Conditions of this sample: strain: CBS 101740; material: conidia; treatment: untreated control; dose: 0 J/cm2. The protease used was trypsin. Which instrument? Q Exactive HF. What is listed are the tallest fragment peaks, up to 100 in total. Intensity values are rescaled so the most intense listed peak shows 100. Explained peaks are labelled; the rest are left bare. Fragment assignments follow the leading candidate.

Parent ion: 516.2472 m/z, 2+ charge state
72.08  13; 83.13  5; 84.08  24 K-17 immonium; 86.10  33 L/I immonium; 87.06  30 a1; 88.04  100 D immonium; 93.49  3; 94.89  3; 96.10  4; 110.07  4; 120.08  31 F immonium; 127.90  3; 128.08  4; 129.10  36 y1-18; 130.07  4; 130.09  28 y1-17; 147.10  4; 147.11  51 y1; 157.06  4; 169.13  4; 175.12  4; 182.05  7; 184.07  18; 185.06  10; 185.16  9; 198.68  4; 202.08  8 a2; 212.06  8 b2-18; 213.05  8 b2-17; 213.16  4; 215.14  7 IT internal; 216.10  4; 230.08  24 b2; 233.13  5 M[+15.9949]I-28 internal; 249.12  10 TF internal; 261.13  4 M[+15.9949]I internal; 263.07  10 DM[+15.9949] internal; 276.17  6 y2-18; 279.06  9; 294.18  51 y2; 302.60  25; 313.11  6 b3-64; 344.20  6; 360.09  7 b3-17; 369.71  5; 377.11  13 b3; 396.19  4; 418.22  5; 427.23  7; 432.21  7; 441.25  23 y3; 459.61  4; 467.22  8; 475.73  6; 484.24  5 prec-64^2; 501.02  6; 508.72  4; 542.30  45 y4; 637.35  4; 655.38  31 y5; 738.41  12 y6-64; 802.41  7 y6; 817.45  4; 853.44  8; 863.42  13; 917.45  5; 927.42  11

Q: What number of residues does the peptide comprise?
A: Number of residues: 8.

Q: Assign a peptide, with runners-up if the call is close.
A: NDM[+15.9949]ITFFK
How sure: high, 99%

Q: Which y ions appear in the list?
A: y1, y2, y3, y4, y5 and y6.